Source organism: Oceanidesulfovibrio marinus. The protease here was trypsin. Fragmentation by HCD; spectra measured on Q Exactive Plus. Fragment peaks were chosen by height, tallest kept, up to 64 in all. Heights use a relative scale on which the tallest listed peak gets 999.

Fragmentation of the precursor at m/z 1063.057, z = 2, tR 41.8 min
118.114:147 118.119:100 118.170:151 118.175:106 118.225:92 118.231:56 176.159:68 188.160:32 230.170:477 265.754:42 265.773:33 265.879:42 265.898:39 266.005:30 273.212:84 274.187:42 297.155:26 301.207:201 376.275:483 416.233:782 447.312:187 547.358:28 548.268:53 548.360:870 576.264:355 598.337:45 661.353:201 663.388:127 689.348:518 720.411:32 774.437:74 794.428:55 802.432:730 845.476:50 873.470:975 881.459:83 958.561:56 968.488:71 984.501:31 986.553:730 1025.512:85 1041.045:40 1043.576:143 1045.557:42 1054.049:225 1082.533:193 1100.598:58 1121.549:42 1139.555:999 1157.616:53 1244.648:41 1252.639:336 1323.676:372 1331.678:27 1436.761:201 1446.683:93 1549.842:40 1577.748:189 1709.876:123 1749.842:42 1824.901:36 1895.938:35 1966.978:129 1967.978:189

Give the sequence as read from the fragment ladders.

Precursor m/z = 1063.057, charge = 2+, neutral mass = 2124.099 Da.

Beginning at water plus a proton (19.018), read the y ions from the C-terminus:
y1 376.275: +357.257 = K(+229.16)
y2 447.312: +71.037 = A
y3 548.360: +101.048 = T
y4 663.388: +115.028 = D
y5 794.428: +131.040 = M
y6 881.459: +87.031 = S
y7 968.488: +87.029 = S
y8 1025.512: +57.024 = G
y9 1082.533: +57.021 = G
y10 1139.555: +57.022 = G
y11 1252.639: +113.084 = L/I
y12 1323.676: +71.037 = A
y13 1436.761: +113.085 = L/I
y14 1549.842: +113.081 = L/I
y15 1709.876: +160.034 = C(+57.02)
y16 1824.901: +115.025 = D
Difference between MH+ and the last y ion: 300.21 = A with the terminal +229.16

b series (read from the N-terminus; start 1.007, a proton):
b1 301.207: +300.200 = A with the terminal +229.16
b2 416.233: +115.026 = D
b3 576.264: +160.031 = C(+57.02)
b4 689.348: +113.084 = L/I
b5 802.432: +113.084 = L/I
b6 873.470: +71.038 = A
b7 986.553: +113.083 = L/I
b8 1043.576: +57.023 = G
b9 1100.598: +57.022 = G
b10 1157.616: +57.018 = G
b11 1244.648: +87.032 = S
b12 1331.678: +87.030 = S
b14 1577.748: +246.070 = perhaps D + M (order unknown)
b16 1749.842: +172.094 = perhaps A + T (order unknown)
From: last b ion; to: whole peptide (MH+ - H2O); difference: 357.25 = K(+229.16)

Matched to (+229.16)-ADC(+57.02)ILAIGGGSSMDTAK(+229.16), 2124.096 Da calc. The masses do not tell L from I, so that choice is not read from the ladders.

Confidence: 99%
Fragment matches: 1139.555: y10 | 873.470: b6 | 548.360: y3 | 416.233: b2 | 802.432: b5 | 986.553: b7 | 689.348: b4 | 376.275: y1 | 230.170: tag ion | 1323.676: y12 | 576.264: b3 | 1252.639: y11 | 1054.049: precursor-H2O^2+ | 301.207: b1 | 661.353: a4 | 1436.761: y13 | 1082.533: y9 | 1577.748: b14 | 447.312: y2 | 1043.576: b8 | 663.388: y4 | 1709.876: y15 | 1025.512: y8 | 273.212: a1 | 881.459: y6 | 774.437: a5 | 968.488: y7 | 1100.598: b9 | 958.561: a7 | 794.428: y5 | 1157.616: b10 | 548.268: a3 | 845.476: a6 | 1121.549: y10-H2O | 1749.842: b16 | 1244.648: b11 | 1549.842: y14 | 1824.901: y16 | 1331.678: b12